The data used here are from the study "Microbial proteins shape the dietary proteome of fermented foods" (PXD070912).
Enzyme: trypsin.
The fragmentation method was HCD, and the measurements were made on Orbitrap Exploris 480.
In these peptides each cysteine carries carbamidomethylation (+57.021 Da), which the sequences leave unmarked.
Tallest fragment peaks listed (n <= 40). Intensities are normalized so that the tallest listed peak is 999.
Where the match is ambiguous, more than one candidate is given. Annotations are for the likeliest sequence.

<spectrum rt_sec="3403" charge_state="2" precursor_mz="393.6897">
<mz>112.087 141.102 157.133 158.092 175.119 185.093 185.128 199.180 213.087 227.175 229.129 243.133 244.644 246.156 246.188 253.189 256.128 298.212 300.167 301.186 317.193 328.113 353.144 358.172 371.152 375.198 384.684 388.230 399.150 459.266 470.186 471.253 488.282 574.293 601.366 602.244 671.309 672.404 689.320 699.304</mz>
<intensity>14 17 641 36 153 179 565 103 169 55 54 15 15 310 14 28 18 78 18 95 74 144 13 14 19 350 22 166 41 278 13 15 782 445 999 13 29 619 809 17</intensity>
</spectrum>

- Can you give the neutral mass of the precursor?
  785.365 Da, where the mass equals 2 times (m/z − 1.00728).

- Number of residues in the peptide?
  Its length is 8 residues.

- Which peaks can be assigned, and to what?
  112.087 = R-NH3 immonium, 158.092 = y1-NH3, 175.119 = y1, 185.093 = a2, 213.087 = b2, 229.129 = y2-NH3, 246.156 = y2, 300.167 = y3-NH3, 317.193 = y3, 328.113 = b3, 384.684 = parent-H2O++, 388.230 = y4, 399.150 = b4, 459.266 = y5, 470.186 = b5, 574.293 = y6, 671.309 = y7-H2O, 689.320 = y7

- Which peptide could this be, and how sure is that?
  PDDAAAAR [99%]

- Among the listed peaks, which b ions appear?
  b2, b3, b4 and b5.

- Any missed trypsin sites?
  None were missed.

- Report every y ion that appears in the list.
  y1, y2, y3, y4, y5, y6 and y7.